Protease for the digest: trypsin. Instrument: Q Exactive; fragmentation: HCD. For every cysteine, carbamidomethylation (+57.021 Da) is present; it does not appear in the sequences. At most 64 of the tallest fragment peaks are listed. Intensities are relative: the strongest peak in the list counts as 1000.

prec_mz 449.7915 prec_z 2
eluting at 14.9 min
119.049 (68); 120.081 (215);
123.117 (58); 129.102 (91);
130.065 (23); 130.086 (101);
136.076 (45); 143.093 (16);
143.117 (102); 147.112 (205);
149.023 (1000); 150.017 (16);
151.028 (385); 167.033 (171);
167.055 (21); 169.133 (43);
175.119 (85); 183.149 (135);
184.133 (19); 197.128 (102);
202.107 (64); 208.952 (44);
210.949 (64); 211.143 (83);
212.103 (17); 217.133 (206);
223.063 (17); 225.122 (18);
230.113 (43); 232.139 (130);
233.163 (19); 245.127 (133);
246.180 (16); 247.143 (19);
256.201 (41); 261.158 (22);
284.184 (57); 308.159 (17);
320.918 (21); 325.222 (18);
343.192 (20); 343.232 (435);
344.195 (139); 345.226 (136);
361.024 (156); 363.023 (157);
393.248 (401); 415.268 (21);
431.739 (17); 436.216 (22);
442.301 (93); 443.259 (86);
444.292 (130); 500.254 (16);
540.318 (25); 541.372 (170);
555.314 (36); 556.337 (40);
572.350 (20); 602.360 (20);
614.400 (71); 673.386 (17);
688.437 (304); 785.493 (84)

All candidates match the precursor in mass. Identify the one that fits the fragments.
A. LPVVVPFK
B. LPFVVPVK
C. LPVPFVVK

LPFVVPVK, labeled B. Matched b and y ions by option: 5 for A, 9 for B and 6 for C.

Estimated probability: 99%
Fragment assignments: y1+ = 147.11; y2+ = 246.18; y3+ = 343.23; y4+ = 442.30; y5+ = 541.37; y6+ = 688.44; y7+ = 785.49; y7++ = 393.25; b2+ = 211.14; y1-H2O+ = 129.10; y1-NH3+ = 130.09; y3-H2O+ = 325.22; a2+ = 183.15; int. PFV = 344.20; int. PFVVP = 540.32; F immonium = 120.08